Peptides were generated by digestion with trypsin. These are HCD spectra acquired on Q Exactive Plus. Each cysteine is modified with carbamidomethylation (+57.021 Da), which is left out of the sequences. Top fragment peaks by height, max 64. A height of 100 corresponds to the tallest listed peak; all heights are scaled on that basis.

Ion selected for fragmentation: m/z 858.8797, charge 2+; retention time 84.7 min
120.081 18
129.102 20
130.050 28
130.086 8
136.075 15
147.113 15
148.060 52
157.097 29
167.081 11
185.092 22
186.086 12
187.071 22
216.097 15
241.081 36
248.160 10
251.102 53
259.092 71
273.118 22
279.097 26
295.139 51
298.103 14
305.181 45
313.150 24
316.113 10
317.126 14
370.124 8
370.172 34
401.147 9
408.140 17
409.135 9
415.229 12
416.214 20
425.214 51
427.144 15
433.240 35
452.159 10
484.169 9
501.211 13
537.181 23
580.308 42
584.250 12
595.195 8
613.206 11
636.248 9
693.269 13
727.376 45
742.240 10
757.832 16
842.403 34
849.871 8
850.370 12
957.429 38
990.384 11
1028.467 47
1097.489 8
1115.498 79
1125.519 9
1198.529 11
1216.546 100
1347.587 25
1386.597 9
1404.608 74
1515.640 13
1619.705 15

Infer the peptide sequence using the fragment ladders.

The precursor m/z of 858.8797 at charge 2+ translates to a neutral mass of 1715.745 Da.

y ions, from the C-terminus, starting at water plus a proton (19.018):
y1 147.113: +128.095 = K
y2 248.160: +101.047 = T
y3 305.181: +57.021 = G
y4 433.240: +128.059 = Q
y5 580.308: +147.068 = F
y6 727.376: +147.068 = F
y7 842.403: +115.027 = D
y8 957.429: +115.026 = D
y9 1028.467: +71.038 = A
y10 1115.498: +87.031 = S
y11 1216.546: +101.048 = T
y12 1347.587: +131.041 = M
y13 1404.608: +57.021 = G
y15 1619.705: +215.097 = possibly N + T, or Q + S (order not shown)
Gap from the last y ion to MH+: 97.05 = P

b ladder as read from the N-terminus, with a proton (1.007) as the base:
b2 185.092: +184.085 = possibly P + S (order not shown)
b3 313.150: +128.058 = Q
b4 370.172: +57.022 = G
b5 501.211: +131.039 = M
b? 990.384: +489.173 = a gap that this step does not resolve

The complement of y 1619.705 lies 87.04 from b 185.092: S

It matches PSQGMTSADDFFQGTK, which is 1715.746 Da by calculation.

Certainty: 99%
Interpreted peaks: 1216.546 (y11) | 1115.498 (y10) | 1404.608 (y13) | 295.139 (b3-H2O) | 1028.467 (y9) | 727.376 (y6) | 305.181 (y3) | 580.308 (y5) | 957.429 (y8) | 433.240 (y4) | 842.403 (y7) | 370.172 (b4) | 157.097 (a2) | 1347.587 (y12) | 313.150 (b3) | 273.118 (int(SQG)) | 187.071 (int(AD)) | 185.092 (b2) | 129.102 (y1-H2O) | 416.214 (y4-NH3) | 120.081 (F immonium) | 757.832 (y14-H2O^2) | 216.097 (int(SQ)) | 147.113 (y1) | 1619.705 (y15) | 317.126 (int(QGM)) | 501.211 (b5) | 1515.640 (y14-NH3) | 186.086 (int(QG)) | 584.250 (b6-H2O) | 415.229 (y4-H2O) | 850.370 (precursor-NH3^2) | 167.081 (b2-H2O) | 1198.529 (y11-H2O) | 990.384 (b10) | 248.160 (y2) | 1386.597 (y13-H2O) | 1097.489 (y10-H2O) | 849.871 (precursor-H2O^2) | 130.086 (y1-NH3)